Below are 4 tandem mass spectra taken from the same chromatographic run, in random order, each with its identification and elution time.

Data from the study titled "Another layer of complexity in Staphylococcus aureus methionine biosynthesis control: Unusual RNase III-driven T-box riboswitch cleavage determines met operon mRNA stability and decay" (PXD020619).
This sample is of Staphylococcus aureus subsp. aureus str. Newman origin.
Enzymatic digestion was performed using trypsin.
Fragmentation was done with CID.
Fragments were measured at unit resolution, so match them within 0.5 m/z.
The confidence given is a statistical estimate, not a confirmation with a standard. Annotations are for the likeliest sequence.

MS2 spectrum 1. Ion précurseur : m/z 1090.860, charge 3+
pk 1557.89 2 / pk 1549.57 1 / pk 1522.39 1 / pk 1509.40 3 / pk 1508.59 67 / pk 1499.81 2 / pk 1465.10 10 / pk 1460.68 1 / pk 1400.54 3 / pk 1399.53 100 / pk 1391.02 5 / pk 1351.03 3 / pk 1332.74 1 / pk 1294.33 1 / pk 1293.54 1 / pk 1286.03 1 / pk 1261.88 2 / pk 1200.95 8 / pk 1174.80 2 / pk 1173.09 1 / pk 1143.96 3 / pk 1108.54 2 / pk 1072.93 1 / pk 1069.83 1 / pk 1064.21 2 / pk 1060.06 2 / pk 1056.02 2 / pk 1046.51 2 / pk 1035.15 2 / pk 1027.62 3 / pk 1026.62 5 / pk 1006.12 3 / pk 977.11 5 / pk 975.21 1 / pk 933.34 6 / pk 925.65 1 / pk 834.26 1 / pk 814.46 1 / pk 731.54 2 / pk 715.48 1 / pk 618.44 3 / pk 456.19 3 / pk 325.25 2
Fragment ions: 456.19 b4-H2O | 618.44 y6 | 933.34 y24+++ | 977.11 y25+++ | 1006.12 y26+++ | 1108.54 y19++ | 1143.96 y20++ | 1200.95 y21++ | 1261.88 b21-H2O++ | 1351.03 y23++ | 1399.53 y24++ | 1465.10 y25++ | 1508.59 y26++
Suggested sequence: (+57.02)-VVSMPNWNAFEQQSEEYKESVIPSSVTK, highly likely
Retention time: 120.6 min

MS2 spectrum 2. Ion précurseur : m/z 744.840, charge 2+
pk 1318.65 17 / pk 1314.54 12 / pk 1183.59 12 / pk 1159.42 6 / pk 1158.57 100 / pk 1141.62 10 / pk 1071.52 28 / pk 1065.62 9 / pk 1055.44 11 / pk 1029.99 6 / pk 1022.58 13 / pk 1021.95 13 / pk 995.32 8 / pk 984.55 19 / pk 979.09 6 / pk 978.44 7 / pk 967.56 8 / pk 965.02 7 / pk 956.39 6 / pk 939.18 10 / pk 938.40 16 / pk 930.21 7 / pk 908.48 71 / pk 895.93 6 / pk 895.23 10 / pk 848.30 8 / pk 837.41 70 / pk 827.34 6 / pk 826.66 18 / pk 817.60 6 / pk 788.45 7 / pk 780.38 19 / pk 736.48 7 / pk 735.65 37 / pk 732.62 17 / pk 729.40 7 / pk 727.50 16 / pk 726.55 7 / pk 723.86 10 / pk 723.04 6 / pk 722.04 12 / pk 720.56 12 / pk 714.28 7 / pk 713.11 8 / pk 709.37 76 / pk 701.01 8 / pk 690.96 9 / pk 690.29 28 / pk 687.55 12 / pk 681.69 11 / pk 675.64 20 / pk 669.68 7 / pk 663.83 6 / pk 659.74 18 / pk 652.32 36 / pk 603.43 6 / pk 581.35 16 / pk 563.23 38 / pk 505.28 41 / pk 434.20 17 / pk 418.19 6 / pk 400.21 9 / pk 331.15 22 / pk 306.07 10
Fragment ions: 306.07 y2 | 331.15 b2 | 400.21 b3-H2O | 418.19 b3 | 434.20 y3 | 505.28 y4 | 563.23 b4-H2O | 581.35 b4 | 652.32 y5 or b5 | 659.74 y11++ | 709.37 y6 | 735.65 parent-H2O++ | 780.38 b6 | 837.41 y7 | 908.48 y8 | 956.39 a8 | 984.55 b8 | 1055.44 b9 | 1071.52 y9 | 1141.62 y10-NH3 | 1158.57 y10 | 1159.42 y10 M+1 | 1183.59 b10 | 1314.54 b11 | 1318.65 y11
Suggested sequence: (+57.02)-IC(+57.02)SYAQGFAQMR, highly likely
Retention time: 74.7 min

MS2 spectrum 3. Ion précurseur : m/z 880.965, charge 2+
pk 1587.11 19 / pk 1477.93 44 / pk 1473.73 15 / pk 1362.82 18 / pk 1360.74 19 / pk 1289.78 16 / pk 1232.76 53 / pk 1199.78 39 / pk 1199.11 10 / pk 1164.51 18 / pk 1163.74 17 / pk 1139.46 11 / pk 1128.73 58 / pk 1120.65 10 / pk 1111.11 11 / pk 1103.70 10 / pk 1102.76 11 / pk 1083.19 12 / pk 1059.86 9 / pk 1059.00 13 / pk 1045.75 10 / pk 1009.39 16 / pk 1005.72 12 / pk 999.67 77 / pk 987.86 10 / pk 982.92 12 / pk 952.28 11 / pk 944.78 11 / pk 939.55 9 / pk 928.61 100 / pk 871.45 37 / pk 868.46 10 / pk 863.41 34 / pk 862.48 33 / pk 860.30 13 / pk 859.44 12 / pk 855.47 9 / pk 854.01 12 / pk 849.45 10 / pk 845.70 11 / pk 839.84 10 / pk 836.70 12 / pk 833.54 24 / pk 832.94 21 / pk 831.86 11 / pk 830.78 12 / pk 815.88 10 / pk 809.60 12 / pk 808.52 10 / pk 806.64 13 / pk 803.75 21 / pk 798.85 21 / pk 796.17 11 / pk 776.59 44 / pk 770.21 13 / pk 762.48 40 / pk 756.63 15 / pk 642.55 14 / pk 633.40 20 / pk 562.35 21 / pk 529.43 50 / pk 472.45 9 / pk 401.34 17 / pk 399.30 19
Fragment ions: 399.30 b3 | 401.34 y3 | 472.45 y4 | 529.43 y5 | 562.35 b4 | 633.40 b5 | 642.55 y6 | 756.63 y7 | 762.48 b6 | 796.17 y15++ | 833.54 b7 | 871.45 y8 | 928.61 y9 | 999.67 y10 | 1128.73 y11 | 1199.78 y12 | 1232.76 b11 | 1289.78 b12 | 1360.74 b13 | 1362.82 y13 | 1473.73 b14 | 1477.93 y14
Suggested sequence: (+57.02)-LLDYAEAGDNIGALLR, highly likely
Retention time: 133.9 min

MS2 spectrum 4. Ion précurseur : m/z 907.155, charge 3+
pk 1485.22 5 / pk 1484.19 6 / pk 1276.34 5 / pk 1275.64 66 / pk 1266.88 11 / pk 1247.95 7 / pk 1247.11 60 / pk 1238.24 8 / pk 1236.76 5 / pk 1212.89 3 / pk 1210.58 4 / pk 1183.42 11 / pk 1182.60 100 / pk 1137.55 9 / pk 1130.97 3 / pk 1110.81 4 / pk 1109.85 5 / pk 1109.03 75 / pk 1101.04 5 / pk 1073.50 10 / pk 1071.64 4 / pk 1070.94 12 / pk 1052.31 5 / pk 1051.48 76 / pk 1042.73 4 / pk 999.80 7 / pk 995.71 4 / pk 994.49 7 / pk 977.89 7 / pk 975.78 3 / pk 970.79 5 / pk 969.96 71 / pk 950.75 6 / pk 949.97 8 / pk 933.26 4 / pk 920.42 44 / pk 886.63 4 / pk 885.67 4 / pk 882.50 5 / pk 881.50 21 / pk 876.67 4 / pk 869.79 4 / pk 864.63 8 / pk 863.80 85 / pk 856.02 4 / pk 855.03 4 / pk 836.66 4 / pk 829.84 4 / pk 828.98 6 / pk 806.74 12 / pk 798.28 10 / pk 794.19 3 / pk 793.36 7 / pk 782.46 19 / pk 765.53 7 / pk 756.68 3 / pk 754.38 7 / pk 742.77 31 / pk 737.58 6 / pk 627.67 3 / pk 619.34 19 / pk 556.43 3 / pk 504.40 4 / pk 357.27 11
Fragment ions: 357.27 b3 | 504.40 b4 | 619.34 b5 | 742.77 y12++ | 754.38 a6 | 782.46 b6 | 806.74 y13++ | 863.80 y14++ | 881.50 b7 | 882.50 b7 M+1 | 920.42 y15++ | 969.96 y16++ | 994.49 b8 | 1051.48 y17++ | 1109.03 y18++ | 1182.60 y19++ | 1236.76 b10 | 1247.11 y20++ | 1275.64 y21++
Suggested sequence: (+57.02)-IGEFDYVLNQPLYQLIEQVKPR, highly likely
Retention time: 148.4 min